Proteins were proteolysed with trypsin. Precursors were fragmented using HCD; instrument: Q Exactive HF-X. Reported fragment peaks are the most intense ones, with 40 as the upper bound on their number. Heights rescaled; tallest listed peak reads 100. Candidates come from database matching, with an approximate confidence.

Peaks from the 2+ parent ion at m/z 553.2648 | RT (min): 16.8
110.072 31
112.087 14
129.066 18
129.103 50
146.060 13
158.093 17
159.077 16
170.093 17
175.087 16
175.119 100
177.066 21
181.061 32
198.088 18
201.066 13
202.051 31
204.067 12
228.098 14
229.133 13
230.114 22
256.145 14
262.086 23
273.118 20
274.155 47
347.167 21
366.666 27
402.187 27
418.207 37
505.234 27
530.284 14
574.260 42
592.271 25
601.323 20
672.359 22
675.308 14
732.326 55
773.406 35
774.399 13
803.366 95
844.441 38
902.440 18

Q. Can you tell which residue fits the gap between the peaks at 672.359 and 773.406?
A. The spacing comes out at 101.047. That corresponds to threonine (T), residue mass 101.048.

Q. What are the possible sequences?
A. NM[+15.9949]ATAAHFAR (0.99)

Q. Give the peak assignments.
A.
- y1, 175.119
- y8, 844.441
- y7, 773.406
- immonium H, 110.072
- b2, 262.086
- y6, 672.359
- y5, 601.323
- b2-CH4SO, 198.088
- y1-NH3, 158.093
- immonium R-NH3, 112.087
- y4, 530.284
- y2-NH3, 229.133